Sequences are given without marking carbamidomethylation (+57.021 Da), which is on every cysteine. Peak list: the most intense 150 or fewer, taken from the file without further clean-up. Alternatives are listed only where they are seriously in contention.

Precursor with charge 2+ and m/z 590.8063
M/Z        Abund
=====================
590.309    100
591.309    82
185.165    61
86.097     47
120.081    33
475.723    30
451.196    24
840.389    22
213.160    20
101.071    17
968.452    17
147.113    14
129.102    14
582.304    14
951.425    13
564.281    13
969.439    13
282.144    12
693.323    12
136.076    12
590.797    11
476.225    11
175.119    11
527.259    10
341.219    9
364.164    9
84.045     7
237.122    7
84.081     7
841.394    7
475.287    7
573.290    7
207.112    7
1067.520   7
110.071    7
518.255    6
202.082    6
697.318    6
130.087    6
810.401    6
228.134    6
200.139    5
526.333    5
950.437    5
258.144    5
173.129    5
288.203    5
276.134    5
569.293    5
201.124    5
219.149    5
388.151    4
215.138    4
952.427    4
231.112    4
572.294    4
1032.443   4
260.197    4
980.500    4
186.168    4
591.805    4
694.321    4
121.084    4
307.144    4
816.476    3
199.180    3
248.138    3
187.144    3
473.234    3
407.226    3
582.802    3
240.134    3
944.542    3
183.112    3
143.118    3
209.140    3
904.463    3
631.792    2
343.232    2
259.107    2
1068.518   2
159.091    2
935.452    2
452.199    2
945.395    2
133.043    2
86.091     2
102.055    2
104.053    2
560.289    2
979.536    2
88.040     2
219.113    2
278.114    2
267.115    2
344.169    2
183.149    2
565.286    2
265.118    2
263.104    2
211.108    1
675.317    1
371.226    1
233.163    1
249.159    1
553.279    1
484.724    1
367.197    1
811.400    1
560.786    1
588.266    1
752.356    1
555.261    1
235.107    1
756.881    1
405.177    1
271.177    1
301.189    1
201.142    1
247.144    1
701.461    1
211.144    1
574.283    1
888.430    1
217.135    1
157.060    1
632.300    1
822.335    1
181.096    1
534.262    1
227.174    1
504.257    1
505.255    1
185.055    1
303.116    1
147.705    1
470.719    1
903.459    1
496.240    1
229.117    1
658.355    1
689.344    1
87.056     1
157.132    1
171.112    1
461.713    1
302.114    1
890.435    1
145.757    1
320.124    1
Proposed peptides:
* LVQFEISGCK: secure, 99%
Formula: C52H85N13O16S
Mass error: +1.9 ppm
Share of listed intensity explained: 49%
Bonds covered: 9 of 9
Species: Psylliodes chrysocephalus
Measured neutral mass: 1179.598 Da
Ion assignments: 185.165 = a2+, 86.097 = imm. L/I, 120.081 = imm. F, 475.723 = y8-H2O++, 451.196 = y4+, 840.389 = y7+, 213.160 = b2+, 101.071 = imm. Q, 968.452 = y8+, 147.113 = y1+, 129.102 = y1-H2O+, 951.425 = y8-NH3+, 564.281 = y5+, 693.323 = y6+, 476.225 = y8-H2O++ iso1, 341.219 = b3+, 364.164 = y3+, 84.045 = imm. E-H2O, 84.081 = imm. K-NH3, 841.394 = y7+ iso1, 1067.520 = y9+, 130.087 = y1-NH3+, 228.134 = internal-VQ, 200.139 = internal-VQ-CO, 950.437 = y8-H2O+, 258.144 = internal-ISG, 173.129 = internal-IS-CO, 276.134 = internal-QF, 201.124 = internal-IS, 952.427 = y8-NH3+ iso1, 186.168 = a2+ iso1, 694.321 = y6+ iso1, 121.084 = imm. F iso1, 307.144 = y2+, 248.138 = internal-QF-CO, 240.134 = internal-ISG-H2O, 183.112 = internal-IS-H2O, 1068.518 = y9+ iso1, 452.199 = y4+ iso1, 133.043 = imm. C(cam), 102.055 = imm. E, 565.286 = y5+ iso1, 675.317 = y6-H2O+, 484.724 = y8++, 405.177 = internal-QFE, 201.142 = internal-VQ-CO iso1, 534.262 = y9++

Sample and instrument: The material is from Psylliodes chrysocephalus. The sample: material: whole body, adult females (pool of 4). The proteins were cleaved with trypsin. Acquired on Q Exactive with HCD.